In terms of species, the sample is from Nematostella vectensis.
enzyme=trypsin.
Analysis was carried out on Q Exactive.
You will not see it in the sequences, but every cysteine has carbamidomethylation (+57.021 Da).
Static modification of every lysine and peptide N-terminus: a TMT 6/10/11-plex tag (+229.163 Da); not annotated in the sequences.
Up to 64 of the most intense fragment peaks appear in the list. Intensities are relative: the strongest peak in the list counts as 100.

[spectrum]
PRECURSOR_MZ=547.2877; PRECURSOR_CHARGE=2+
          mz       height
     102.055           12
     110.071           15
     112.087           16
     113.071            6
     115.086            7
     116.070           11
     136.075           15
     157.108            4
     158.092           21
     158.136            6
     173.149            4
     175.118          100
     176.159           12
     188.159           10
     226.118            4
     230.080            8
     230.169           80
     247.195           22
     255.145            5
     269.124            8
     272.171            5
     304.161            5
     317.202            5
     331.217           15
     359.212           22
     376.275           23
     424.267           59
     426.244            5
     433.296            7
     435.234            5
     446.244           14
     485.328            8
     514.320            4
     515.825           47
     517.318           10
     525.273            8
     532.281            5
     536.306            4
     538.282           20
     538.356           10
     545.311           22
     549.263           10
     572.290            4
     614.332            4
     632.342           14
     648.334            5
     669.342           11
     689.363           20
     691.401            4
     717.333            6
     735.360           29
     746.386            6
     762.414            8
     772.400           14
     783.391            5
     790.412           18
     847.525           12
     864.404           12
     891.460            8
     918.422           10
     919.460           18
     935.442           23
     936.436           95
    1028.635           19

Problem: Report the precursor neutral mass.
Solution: (m/z − 1.00728) × 2 = 1092.561 Da.

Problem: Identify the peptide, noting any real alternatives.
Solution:
1) ESVSGTER [high, 99%]

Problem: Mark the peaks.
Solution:
175.118 → y(1) +R
304.161 → y(2) +E
549.263 → y(5) +SGT
648.334 → y(6) +V
735.360 → y(7) +S
359.212 → b(1) +E
446.244 → b(2) +S
545.311 → b(3) +V
632.342 → b(4) +S
689.363 → b(5) +G
790.412 → b(6) +T
919.460 → b(7) +E
157.108 → y(1)-18
158.092 → y(1)-17
614.332 → b(4)-18
772.400 → b(6)-18
331.217 → a(1)
517.318 → a(3)
762.414 → a(6)
891.460 → a(7)
538.282 → precursor-18^2
102.055 → immonium E
112.087 → immonium R-17
230.169 → intact tag